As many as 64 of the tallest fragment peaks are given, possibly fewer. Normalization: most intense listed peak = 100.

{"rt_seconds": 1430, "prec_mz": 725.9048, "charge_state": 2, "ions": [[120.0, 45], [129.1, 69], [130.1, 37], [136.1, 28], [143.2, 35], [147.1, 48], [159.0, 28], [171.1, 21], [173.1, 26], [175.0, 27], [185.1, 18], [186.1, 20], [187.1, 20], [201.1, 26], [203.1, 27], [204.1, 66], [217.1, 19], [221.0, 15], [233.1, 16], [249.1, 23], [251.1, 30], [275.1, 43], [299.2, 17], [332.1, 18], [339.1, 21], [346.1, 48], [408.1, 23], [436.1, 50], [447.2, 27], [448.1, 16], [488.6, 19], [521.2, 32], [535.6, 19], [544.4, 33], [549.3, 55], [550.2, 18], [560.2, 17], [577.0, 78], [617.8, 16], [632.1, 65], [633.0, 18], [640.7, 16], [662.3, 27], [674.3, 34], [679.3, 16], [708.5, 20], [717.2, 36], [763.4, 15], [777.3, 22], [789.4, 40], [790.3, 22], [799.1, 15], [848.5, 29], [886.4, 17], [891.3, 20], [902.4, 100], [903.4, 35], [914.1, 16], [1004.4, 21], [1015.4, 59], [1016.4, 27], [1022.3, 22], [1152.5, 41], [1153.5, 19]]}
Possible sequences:
#1 GIQHLLDNLTAAGK (very high, 99%)
Mods: none
Precursor mass error: +0.7 ppm
Share of listed intensity explained: 61%
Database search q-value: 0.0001
From protein: Integrator complex subunit 14 (IntS14, Q9VPY0)
Position in protein: 32-45
Protein's organism: Drosophila melanogaster
Observed mass: 1449.795 Da
Order taken from the database: G1-I2
Annotated peaks: 129.1 = y1-H2O+; 143.2 = a2+; 147.1 = y1+; 171.1 = b2+; 186.1 = y2-H2O+; 204.1 = y2+; 275.1 = y3+; 299.2 = b3+; 346.1 = y4+; 408.1 = a4+; 436.1 = b4+; 447.2 = y5+; 521.2 = a5+; 549.3 = b5+; 550.2 = b5+ isotope; 560.2 = y6+; 577.0 = y11++; 640.7 = y12++; 662.3 = b6+; 674.3 = y7+; 717.2 = precursor-H2O++; 777.3 = b7+; 789.4 = y8+; 790.3 = y8+ isotope; 891.3 = b8+; 902.4 = y9+; 903.4 = y9+ isotope; 1004.4 = b9+; 1015.4 = y10+; 1016.4 = y10+ isotope; 1152.5 = y11+; 1153.5 = y11+ isotope

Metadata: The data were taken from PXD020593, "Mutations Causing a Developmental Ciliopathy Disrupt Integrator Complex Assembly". Species in the dataset: Drosophila melanogaster and Homo sapiens. Recorded for this sample: strain: S2. Proteolysis was carried out with trypsin. Recorded on Orbitrap Fusion. Fragments were measured at unit resolution, so match them within 0.5 m/z.